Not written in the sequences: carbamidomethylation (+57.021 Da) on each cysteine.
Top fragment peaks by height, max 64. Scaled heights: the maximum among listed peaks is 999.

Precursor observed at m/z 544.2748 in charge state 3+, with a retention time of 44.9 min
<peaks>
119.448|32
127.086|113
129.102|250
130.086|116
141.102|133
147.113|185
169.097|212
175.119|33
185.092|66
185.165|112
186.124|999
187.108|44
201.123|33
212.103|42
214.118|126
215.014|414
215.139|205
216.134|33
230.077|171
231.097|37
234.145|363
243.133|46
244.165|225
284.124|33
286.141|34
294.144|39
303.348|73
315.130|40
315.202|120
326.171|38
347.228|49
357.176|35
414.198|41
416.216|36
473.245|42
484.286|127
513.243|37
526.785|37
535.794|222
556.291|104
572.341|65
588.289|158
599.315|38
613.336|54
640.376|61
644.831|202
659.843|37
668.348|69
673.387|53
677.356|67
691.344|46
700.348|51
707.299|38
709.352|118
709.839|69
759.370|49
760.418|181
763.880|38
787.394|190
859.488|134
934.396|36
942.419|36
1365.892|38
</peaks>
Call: NVELTEAM(ox)KDHISK (99%)
Molecular formula: C68H115N19O25S
Calculated monoisotopic mass: 1629.8032 Da
Share of listed intensity explained: 44%
Measured neutral mass: 1629.803 Da
Residues whose order the peaks leave open: N1-V2, T5-E6, A7-K9
Interpreted peaks: a2 186.124, y2 234.145, y1-H2O 129.102, y11++ 644.831, y1 147.113, y10++ 588.289, y4 484.286, b2 214.118, y12++ 709.352, y1-NH3 130.086, y10-CH4SO++ 556.291, y12-CH4SO++ 677.356, y12-H2O++ 700.348, y3 347.228, y8++ 473.245, y5 599.315, y2-H2O 216.134
Probable second peptide in the scan: QTVSTSGIAPK (2+, m/z 544.80): y2 244.165, y3 315.202, b4 416.216, y6 572.341, y7 673.387, y8 760.418, y9 859.488

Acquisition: The sample comes from Nautilia sp. PV-1. Sample conditions: strain: PV-1; material: cells; genome: NZ_CP026530. Enzyme used for proteolysis: trypsin. The data come from Q Exactive HF.